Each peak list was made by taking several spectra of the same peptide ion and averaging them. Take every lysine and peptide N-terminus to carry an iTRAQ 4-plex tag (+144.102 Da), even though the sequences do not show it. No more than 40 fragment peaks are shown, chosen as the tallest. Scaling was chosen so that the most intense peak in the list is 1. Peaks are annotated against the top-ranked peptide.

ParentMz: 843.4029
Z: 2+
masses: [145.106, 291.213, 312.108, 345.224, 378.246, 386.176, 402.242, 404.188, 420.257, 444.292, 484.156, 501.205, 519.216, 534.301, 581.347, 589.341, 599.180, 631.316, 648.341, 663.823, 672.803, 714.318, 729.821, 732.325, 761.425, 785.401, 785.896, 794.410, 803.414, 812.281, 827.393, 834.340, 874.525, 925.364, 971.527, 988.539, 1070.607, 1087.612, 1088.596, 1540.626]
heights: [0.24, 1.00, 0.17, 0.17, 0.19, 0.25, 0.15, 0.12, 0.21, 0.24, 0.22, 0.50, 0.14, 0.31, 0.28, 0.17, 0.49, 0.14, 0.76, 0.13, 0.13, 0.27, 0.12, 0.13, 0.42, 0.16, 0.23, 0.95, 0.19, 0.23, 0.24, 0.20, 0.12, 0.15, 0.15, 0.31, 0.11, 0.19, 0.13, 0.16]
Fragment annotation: 291.213 (y1 +K), 420.257 (y2 +E), 534.301 (y3 +N), 648.341 (y4 +N), 761.425 (y5 +I), 874.525 (y6 +L), 988.539 (y7 +N), 1087.612 (y8 +V), 312.108 (b1 +S(ph)), 484.156 (b3 +GD), 599.180 (b4 +D), 812.281 (b6 +VN), 925.364 (b7 +L), 402.242 (y2-H2O), 631.316 (y4-NH3), 971.527 (y7-NH3), 1070.607 (y8-NH3), 386.176 (b3-H3PO4), 501.205 (b4-H3PO4), 714.318 (b6-H3PO4), 827.393 (b7-H3PO4), 794.410 (p-H3PO4^2), 145.106 (cleaved tag)
First choice: S(ph)GDDVNLINNEK
How sure: very strong
Bonds covered: 10 of 11; Residues the ladder does not order: G2-D3

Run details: Species sampled: Plasmodium falciparum. The fragmentation method was HCD.